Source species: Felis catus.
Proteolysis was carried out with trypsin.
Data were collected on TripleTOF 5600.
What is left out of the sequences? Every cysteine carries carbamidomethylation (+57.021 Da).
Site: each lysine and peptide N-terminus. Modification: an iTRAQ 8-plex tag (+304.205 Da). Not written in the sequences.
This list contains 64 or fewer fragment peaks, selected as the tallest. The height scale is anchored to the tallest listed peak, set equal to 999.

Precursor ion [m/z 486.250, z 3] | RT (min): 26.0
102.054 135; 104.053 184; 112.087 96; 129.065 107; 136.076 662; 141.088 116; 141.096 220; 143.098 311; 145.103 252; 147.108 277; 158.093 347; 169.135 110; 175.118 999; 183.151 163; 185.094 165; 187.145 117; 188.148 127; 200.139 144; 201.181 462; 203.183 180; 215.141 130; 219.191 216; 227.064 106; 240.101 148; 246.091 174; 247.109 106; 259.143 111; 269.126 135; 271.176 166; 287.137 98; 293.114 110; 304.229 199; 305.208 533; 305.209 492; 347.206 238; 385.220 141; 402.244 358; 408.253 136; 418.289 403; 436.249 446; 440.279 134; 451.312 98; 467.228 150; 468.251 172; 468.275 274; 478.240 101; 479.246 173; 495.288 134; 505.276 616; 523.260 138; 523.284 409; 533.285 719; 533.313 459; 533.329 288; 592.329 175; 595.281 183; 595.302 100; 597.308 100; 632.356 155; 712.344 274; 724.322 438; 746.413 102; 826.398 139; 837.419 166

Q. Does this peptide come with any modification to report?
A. No, none.

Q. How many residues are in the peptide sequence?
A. Residues: 9.

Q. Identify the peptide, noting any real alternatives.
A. MSPLEQYER (near certain)

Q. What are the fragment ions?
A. 102.054 -> imm. E, 104.053 -> imm. M, 112.087 -> imm. R-NH3, 136.076 -> imm. Y, 158.093 -> y1-NH3, 175.118 -> y1, 287.137 -> y2-NH3, 305.209 -> cleaved tag, 408.253 -> a1, 436.249 -> b1, 467.228 -> y3, 495.288 -> a2, 505.276 -> b2-H2O, 523.284 -> b2, 595.281 -> y4, 724.322 -> y5